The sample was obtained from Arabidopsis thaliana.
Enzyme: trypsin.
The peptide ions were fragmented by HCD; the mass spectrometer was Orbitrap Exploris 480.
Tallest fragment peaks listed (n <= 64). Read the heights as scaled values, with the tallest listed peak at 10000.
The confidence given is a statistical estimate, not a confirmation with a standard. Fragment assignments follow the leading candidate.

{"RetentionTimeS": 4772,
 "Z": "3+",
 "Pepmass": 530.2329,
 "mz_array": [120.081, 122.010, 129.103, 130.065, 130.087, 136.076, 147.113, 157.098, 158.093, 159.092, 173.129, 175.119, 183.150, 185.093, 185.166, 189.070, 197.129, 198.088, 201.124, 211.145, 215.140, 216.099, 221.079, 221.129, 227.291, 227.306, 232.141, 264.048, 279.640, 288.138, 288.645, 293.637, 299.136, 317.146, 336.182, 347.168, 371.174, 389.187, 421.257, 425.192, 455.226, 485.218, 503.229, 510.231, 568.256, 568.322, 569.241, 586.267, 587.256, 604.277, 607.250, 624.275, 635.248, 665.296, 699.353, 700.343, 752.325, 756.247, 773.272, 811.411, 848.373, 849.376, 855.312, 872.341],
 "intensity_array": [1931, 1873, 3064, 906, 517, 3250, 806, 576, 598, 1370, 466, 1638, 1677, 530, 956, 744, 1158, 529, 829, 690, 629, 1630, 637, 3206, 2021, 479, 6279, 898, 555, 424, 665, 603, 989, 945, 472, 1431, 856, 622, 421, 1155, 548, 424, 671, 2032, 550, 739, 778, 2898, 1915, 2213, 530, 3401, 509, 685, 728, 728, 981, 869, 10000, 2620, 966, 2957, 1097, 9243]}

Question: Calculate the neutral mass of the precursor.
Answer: The m/z less the proton mass (1.00728), all multiplied by 3, is 1587.677 Da.

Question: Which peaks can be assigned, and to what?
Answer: GV-CO internal at 129.103 | imm Y at 136.076 | GV internal at 157.098 | y1-NH3+ at 158.093 | VT-CO internal at 173.129 | y1+ at 175.119 | b2+ at 189.070 | TI-H2O internal at 197.129 | TN-H2O internal at 198.088 | VT internal at 201.124 | TI internal at 215.140 | TN internal at 216.099 | y2+ at 232.141 | C(+45.99)N internal at 264.048 | b3+ at 288.138 | TNT-H2O internal at 299.136 | TNT internal at 317.146 | y3+ at 347.168 | b4-H2O+ at 371.174 | b4+ at 389.187 | b5-H2O+ at 485.218 | b5+ at 503.229 | y4+ at 510.231 | b6-H2O+ at 586.267 | b6-NH3+ at 587.256 | b6+ at 604.277 | y5-NH3+ at 607.250 | y5+ at 624.275 | b7-H2O+ at 699.353 | y6-NH3+ at 756.247 | y6+ at 773.272 | y7-NH3+ at 855.312 | y7+ at 872.341

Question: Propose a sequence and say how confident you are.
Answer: MGVTNTIVC(+45.99)NYDGR - confident, 99%

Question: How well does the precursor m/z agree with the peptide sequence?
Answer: A theoretical m/z of 530.2354 puts the error at -4.7 ppm.